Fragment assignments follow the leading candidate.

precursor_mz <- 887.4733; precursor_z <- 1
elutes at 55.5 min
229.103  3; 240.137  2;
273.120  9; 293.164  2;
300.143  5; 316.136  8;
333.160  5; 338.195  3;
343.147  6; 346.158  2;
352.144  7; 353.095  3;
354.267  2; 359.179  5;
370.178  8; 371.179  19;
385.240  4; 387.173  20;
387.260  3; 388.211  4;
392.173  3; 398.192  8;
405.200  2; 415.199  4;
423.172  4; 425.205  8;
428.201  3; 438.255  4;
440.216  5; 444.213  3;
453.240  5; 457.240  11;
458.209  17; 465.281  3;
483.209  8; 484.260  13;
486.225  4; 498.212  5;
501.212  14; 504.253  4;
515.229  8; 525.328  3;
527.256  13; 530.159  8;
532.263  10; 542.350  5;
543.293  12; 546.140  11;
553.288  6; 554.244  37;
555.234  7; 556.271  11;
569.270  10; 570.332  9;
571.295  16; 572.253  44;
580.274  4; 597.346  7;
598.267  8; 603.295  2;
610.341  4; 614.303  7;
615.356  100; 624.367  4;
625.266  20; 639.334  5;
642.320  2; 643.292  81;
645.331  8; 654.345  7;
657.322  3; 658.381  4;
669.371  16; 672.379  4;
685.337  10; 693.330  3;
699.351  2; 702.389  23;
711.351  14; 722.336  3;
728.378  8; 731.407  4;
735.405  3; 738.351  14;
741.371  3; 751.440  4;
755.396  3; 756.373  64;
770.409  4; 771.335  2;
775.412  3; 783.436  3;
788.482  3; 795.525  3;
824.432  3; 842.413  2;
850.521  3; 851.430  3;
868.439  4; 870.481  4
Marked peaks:
m/z 615.356: y6
m/z 643.292: b7
m/z 756.373: b8
m/z 572.253: b6
m/z 554.244: b6-H2O
m/z 702.389: y7
m/z 387.173: int. SPMA
m/z 371.179: int. PMAA
m/z 501.212: b5
m/z 484.260: int. PMAAL
m/z 273.120: b3
m/z 370.178: b4
m/z 483.209: b5-H2O
m/z 316.136: int. SPM
m/z 728.378: a8
m/z 300.143: int. PMA
m/z 229.103: int. PM
m/z 387.260: y4
Assignment: GQSPMAALI
Match confidence: 0.99
Also possible: -
Theoretical neutral mass: 886.4582 Da
Mass error: +8.8 ppm
Explained intensity: 50%
Bonds covered: 7 of 8
Precursor neutral mass: 886.466 Da
Order taken from the database: G1-Q2

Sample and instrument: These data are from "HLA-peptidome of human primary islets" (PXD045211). The biological source of the sample is Homo sapiens. Experimental condition: material: pancreatic islets; clinical group: non-diabetic donor; treatment: none (untreated); extract: HLA class I-bound peptides (W6/32 immunoprecipitation). There was no protease digestion in this experiment. These spectra were measured on timsTOF SCP.